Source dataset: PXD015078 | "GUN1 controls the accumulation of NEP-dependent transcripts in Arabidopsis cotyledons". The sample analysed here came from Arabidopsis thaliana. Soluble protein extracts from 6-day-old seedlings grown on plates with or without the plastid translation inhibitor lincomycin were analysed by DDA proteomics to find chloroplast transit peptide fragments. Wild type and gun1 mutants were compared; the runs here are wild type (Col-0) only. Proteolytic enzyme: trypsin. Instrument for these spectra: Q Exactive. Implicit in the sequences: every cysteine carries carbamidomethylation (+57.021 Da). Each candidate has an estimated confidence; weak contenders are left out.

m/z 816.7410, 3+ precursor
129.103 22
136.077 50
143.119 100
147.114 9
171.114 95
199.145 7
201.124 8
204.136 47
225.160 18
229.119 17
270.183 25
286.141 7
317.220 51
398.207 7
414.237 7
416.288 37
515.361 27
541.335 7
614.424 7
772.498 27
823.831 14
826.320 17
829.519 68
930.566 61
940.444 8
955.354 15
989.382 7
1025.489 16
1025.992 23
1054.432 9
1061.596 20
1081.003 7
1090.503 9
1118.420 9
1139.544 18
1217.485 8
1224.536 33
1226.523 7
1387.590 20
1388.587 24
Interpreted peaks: 129.103 (y1-H2O+), 136.077 (immonium Y), 143.119 (a2+), 147.114 (y1+), 171.114 (b2+), 199.145 (VV internal), 201.124 (TV internal), 204.136 (y2+), 229.119 (VE internal), 270.183 (b3+), 286.141 (VEG internal), 317.220 (y3+), 416.288 (y4+), 515.361 (y5+), 614.424 (y6+), 772.498 (y8+), 829.519 (y9+), 930.566 (y10+), 940.444 (y18++), 1025.489 (y20++), 1025.992 (y20++ isotope), 1061.596 (y11+), 1081.003 (y21-H2O++), 1139.544 (y22++), 1224.536 (b12+), 1387.590 (b13+), 1388.587 (b13+ isotope)
Matches: {"AVVEGLGDHGCEYMTGGTVVVLGK": "99%"}
Calculated mass: 2447.1825 Da
Cleavages seen: 15 of 23
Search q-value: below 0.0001
Observed mass: 2447.201 Da